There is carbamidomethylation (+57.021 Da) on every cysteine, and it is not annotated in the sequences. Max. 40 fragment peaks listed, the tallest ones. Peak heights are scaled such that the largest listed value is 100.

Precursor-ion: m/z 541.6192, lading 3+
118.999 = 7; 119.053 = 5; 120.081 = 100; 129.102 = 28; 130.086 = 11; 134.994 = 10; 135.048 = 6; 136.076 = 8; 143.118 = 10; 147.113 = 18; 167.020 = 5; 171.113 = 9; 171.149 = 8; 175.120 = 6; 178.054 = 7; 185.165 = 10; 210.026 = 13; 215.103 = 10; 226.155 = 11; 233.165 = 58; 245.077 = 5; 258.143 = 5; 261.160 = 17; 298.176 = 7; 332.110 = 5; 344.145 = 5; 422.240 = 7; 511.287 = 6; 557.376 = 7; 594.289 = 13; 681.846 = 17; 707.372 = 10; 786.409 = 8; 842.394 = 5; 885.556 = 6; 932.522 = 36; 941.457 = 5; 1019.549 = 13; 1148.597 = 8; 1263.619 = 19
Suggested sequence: FLVDESPKIGDFQK (prob. 99%)
PTMs: none | Formula: C75H115N17O23 | Theoretical neutral mass: 1621.8352 Da | Matched intensity: 77% | Bond coverage: 9 of 13 | Protein match: Endoplasmic reticulum transmembrane helix translocase (SPF1, P39986) | Position in protein: 149-162 | Observed mass: 1621.836 Da | Residues whose order the peaks leave open: F1-L2, P7-K8, G10-D11, F12-Q13
Peak labels: 120.081 [immonium F], 129.102 [y1-H2O], 130.086 [y1-NH3], 143.118 [IG-CO internal], 147.113 [y1], 171.113 [IG internal], 215.103 [VD internal], 226.155 [PK internal], 233.165 [a2], 245.077 [DE internal], 258.143 [y2-NH3], 261.160 [b2], 332.110 [DES internal], 344.145 [VDE internal], 422.240 [y3], 511.287 [PKIGD internal], 594.289 [y5], 681.846 [y12 2+], 707.372 [y6], 932.522 [y8], 1019.549 [y9], 1148.597 [y10], 1263.619 [y11]

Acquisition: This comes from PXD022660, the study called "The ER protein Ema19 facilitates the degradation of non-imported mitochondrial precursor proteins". Species in the dataset: Chlamydomonas reinhardtii and Saccharomyces cerevisiae. Sample conditions: material: cell lysate; medium: full medium with 2% glucose; extract: GFP-Trap co-immunoprecipitation, on-bead tryptic digest. Enzyme used for proteolysis: trypsin. Tandem mass spectra were obtained on Q Exactive HF. The software merged each recognised isotope cluster into one peak at charge 1.